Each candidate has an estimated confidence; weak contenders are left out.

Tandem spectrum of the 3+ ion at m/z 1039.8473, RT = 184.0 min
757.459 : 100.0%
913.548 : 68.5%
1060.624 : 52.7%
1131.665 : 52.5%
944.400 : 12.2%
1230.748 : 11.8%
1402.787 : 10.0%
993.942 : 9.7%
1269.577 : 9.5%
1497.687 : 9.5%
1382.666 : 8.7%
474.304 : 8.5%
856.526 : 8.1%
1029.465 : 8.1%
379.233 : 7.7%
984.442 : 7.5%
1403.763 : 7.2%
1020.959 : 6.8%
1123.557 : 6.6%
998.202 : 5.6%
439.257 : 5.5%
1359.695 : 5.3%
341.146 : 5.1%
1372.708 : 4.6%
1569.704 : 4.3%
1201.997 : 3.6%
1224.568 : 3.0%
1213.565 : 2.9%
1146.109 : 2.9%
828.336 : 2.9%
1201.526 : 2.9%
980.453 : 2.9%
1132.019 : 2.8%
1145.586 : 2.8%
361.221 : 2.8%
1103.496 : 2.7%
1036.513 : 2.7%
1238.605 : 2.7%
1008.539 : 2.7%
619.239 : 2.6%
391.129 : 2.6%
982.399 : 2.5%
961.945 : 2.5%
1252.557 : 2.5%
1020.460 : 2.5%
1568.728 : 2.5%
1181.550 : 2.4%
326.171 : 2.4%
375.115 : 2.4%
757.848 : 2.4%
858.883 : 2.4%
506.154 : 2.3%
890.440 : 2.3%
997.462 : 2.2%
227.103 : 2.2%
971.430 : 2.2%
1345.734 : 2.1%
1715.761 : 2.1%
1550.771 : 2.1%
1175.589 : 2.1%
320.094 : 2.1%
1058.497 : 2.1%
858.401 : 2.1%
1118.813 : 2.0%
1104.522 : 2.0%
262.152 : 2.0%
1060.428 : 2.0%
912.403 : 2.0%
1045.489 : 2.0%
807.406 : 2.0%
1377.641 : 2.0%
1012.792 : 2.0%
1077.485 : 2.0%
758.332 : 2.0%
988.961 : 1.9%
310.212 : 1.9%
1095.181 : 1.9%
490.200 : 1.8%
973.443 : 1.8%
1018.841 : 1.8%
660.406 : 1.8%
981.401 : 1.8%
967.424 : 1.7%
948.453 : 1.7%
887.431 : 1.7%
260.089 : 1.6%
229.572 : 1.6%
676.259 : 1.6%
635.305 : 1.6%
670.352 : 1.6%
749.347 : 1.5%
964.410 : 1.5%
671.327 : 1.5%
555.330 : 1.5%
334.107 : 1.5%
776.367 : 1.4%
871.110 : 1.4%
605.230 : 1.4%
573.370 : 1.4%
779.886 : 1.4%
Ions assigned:
262.152	y2
361.221	y3
474.304	y4
573.370	y5
660.406	y6
757.459	y7
379.233	y7++
856.526	y8
913.548	y9
1060.624	y10
1131.665	y11
1345.734	y13
1402.787	y14
1145.586	y22++
260.089	b3
375.115	b4
828.336	b8
984.442	b9
1269.577	b12
1382.666	b13
1497.687	b14
749.347	b14++
1568.728	b15
1715.761	b16
944.400	b18++
993.942	b19++
1029.465	b20++
967.424	b9-NH3
1252.557	b12-NH3
1020.460	b20-H2O++
1020.959	b20-NH3++
320.094	int M(ox)GD
334.107	int DAM(ox)
341.146	int PDQ
391.129	int DAM(ox)G
Top candidate: GSDDPDQIREGVLDAM(ox)GDVAFGVPSVIVSR, confident
Modifications: oxidation on M16
Molecular formula: C132H213N37O48S
Share of listed intensity explained: 71%
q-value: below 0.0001
Protein match: Carboxylesterase 1F (Ces1f, Q91WU0)
Neutral mass: 3116.520 Da

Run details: The sample was sourced from Mus musculus. Proteins extracted in 4% SDS, acetone precipitated, reduced/alkylated, LysC/trypsin digested, SDB-RPS StageTip desalted; Easy nLC 1000 with 50 cm C18 column, 240 min gradient, Q Exactive Plus DDA top10 HCD; MaxQuant LFQ. The sample: material: primary hepatocytes; genotype: liver-specific Cluh knockout. Digestion: trypsin. These are HCD spectra.